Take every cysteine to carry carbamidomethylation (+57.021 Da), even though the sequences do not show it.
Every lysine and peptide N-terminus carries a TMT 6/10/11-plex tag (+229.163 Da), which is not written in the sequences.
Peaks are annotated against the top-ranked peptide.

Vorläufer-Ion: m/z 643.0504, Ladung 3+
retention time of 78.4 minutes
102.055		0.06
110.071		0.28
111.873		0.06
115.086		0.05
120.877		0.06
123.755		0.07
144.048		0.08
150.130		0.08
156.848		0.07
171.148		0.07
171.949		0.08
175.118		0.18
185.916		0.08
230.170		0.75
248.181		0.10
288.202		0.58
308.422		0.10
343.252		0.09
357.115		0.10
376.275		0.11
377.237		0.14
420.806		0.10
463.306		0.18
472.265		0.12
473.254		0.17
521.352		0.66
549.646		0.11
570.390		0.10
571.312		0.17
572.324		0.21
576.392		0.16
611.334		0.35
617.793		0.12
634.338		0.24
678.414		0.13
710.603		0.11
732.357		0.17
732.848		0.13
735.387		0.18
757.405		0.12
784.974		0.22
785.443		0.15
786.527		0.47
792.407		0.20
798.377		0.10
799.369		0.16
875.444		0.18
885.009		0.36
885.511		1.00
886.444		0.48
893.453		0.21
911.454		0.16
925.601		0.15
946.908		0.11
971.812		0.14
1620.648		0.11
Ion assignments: 376.275 y1 +K; 463.306 y2 +S; 576.392 y3 +I; 786.527 y5 +PL; 521.352 y7^2 +VR; 678.414 y10^2 +ANE; 784.974 y12^2 +NV; 473.254 b2 +EN; 572.324 b3 +V; 757.405 b5 +AN; 886.444 b6 +E; 571.312 b8^2 +VR; 925.601 y6-NH3; 102.055 immonium E; 230.170 intact tag
Candidate: ENVANEVRPLISK, probability 99%
Modified residues: only the fixed ones; Molecular formula: C79[13C]8H149N21[15N]2O25; Theoretical neutral mass: 1926.1304 Da; Protein match: Versican core protein (VCAN, A0ABI7Z9G7); Precursor neutral mass: 1926.129 Da; Order not fixed by the main ion series: A4-N5, V7-R8, P9-L10

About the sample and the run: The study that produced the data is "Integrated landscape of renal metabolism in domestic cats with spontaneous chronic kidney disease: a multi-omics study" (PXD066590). Species: Felis catus. Sample details: material: kidney medulla. The sample was digested using trypsin. MS used: Orbitrap Fusion Lumos.